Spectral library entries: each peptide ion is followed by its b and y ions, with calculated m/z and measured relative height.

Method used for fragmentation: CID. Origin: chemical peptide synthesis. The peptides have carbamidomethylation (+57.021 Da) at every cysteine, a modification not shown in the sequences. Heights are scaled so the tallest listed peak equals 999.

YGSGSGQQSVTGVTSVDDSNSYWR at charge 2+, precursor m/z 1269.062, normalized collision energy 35
(361.198,20) (y2)
(524.262,40) (y3)
(611.294,50) (y4)
(637.258,20) (b7)
(725.337,50) (y5)
(765.316,50) (b8)
(793.858,10) (y14++)
(812.369,290) (y6)
(852.348,20) (b9)
(927.396,260) (y7)
(951.417,110) (b10)
(1014.966,10) (y18++)
(1042.422,639) (y8)
(1043.477,170) (y19++)
(1052.464,80) (b11)
(1109.486,20) (b12)
(1115.504,60) (y21++)
(1141.491,220) (y9)
(1159.020,70) (y22++)
(1187.531,50) (y23++)
(1208.554,230) (b13)
(1228.523,629) (y10)
(1309.602,80) (b14)
(1329.571,999) (y11)
(1396.634,40) (b15)
(1428.639,100) (y12)
(1485.661,470) (y13)
(1495.702,110) (b16)
(1586.708,739) (y14)
(1610.729,140) (b17)
(1685.777,140) (y15)
(1725.756,140) (b18)
(1772.809,280) (y16)
(1812.788,20) (b19)
(1900.867,60) (y17)
(1926.831,20) (b20)

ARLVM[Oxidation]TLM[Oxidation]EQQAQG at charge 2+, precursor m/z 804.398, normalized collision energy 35
(275.135,30) (y3)
(341.230,20) (b3)
(403.194,50) (y4)
(440.298,90) (b4)
(531.252,40) (y5)
(587.333,150) (b5)
(603.305,20) (b10++)
(660.295,70) (y6)
(667.334,250) (b11++)
(688.381,110) (b6)
(702.852,360) (b12++)
(766.882,999) (b13++)
(768.879,60) (y13++)
(920.414,30) (y8)
(948.501,200) (b8)
(1021.462,80) (y9)
(1077.543,170) (b9)
(1168.497,70) (y10)
(1205.602,250) (b10)
(1333.660,210) (b11)
(1380.650,30) (y12)
(1404.697,250) (b12)

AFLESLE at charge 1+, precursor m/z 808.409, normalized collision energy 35
(261.145,30) (y2)
(332.197,50) (b3)
(348.177,20) (y3)
(461.239,160) (b4)
(477.219,80) (y4)
(548.271,160) (b5)
(590.303,120) (y5)
(661.356,999) (b6)

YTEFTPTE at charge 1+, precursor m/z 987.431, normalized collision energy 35
(346.161,580) (y3)
(394.161,81) (b3)
(447.209,338) (y4)
(541.229,67) (b4)
(594.277,108) (y5)
(642.277,999) (b5)
(723.320,67) (y6)
(739.330,67) (b6)
(824.367,13) (y7)
(840.377,149) (b7)

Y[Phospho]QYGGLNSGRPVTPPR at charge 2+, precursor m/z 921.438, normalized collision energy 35
(272.172,10) (y2)
(369.224,699) (y3)
(372.096,40) (b2)
(440.262,20) (y8++)
(470.272,290) (y4)
(483.778,50) (y9++)
(535.159,50) (b3)
(540.799,120) (y10++)
(569.341,30) (y5)
(588.745,20) (b10++)
(592.180,20) (b4)
(597.341,130) (y11++)
(625.852,210) (y12++)
(649.202,50) (b5)
(654.363,460) (y13++)
(666.393,999) (y6)
(686.806,10) (b12++)
(735.894,739) (y14++)
(737.330,20) (b13++)
(762.286,50) (b6)
(785.856,10) (b14++)
(799.924,90) (y15++)
(822.494,60) (y7)
(834.383,20) (b15++)
(876.329,90) (b7)
(879.516,200) (y8)
(963.361,30) (b8)
(966.548,160) (y9)
(1020.382,30) (b9)
(1080.591,40) (y10)
(1176.483,959) (b10)
(1250.696,10) (y12)
(1273.536,20) (b11)
(1307.718,40) (y13)
(1372.604,400) (b12)
(1473.652,130) (b13)
(1570.705,20) (b14)
(1667.758,20) (b15)

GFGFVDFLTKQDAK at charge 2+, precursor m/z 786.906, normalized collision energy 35
(262.119,80) (b3)
(333.177,30) (y3)
(402.235,20) (y7++)
(409.187,160) (b4)
(461.235,130) (y4)
(475.769,50) (y8++)
(508.255,140) (b5)
(533.282,60) (y9++)
(556.792,30) (b10++)
(582.817,180) (y10++)
(589.330,170) (y5)
(620.822,70) (b11++)
(623.282,360) (b6)
(656.351,390) (y11++)
(678.335,60) (b12++)
(684.862,659) (y12++)
(690.378,579) (y6)
(713.854,80) (b13++)
(758.396,460) (y13++)
(770.351,310) (b7)
(803.462,310) (y7)
(883.435,160) (b8)
(950.531,579) (y8)
(984.483,70) (b9)
(1065.557,999) (y9)
(1112.578,60) (b10)
(1164.626,490) (y10)
(1240.636,10) (b11)
(1311.694,80) (y11)
(1368.716,50) (y12)
(1426.700,100) (b13)

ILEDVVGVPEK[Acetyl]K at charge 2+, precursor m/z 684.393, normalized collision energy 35
(227.175,20) (b2)
(317.218,20) (y2)
(356.218,20) (b3)
(399.740,10) (y7++)
(446.261,10) (y3)
(471.245,20) (b4)
(543.314,999) (y4)
(570.313,150) (b5)
(571.309,90) (y10++)
(611.340,30) (b11++)
(627.851,60) (y11++)
(642.382,90) (y5)
(669.382,220) (b6)
(699.404,330) (y6)
(726.403,100) (b7)
(798.472,160) (y7)
(825.472,769) (b8)
(897.540,30) (y8)
(922.524,10) (b9)
(1012.567,40) (y9)
(1051.567,20) (b10)
(1141.610,70) (y10)
(1221.672,70) (b11)

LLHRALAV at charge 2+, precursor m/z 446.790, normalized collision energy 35
(189.123,130) (y2)
(227.175,40) (b2)
(333.706,519) (y6++)
(352.732,370) (b6++)
(364.234,40) (b3)
(388.250,999) (b7++)
(390.248,60) (y7++)
(520.335,20) (b4)
(529.346,50) (y5)
(591.373,20) (b5)
(666.405,180) (y6)
(704.457,250) (b6)
(775.494,60) (b7)

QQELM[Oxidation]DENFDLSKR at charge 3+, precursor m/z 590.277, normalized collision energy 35
(175.119,40) (y1)
(252.169,60) (y4++)
(257.124,30) (b2)
(303.214,50) (y2)
(309.682,60) (y5++)
(383.216,120) (y6++)
(386.167,30) (b3)
(390.246,160) (y3)
(440.238,250) (y7++)
(499.251,210) (b4)
(503.330,80) (y4)
(504.759,659) (y8++)
(562.273,999) (y9++)
(618.357,190) (y5)
(635.790,979) (y10++)
(646.286,40) (b5)
(692.332,679) (y11++)
(756.854,929) (y12++)
(761.313,110) (b6)
(765.425,110) (y6)
(797.856,30) (b13++)
(820.883,100) (y13++)
(879.468,70) (y7)
(890.356,30) (b7)
(1008.511,10) (y8)

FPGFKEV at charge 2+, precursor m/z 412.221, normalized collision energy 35
(245.128,130) (b2)
(302.150,20) (b3)
(338.687,999) (y6++)
(353.682,40) (b6++)
(375.224,30) (y3)
(449.218,10) (b4)
(522.292,20) (y4)
(577.313,40) (b5)
(579.314,430) (y5)
(676.366,230) (y6)
(706.356,40) (b6)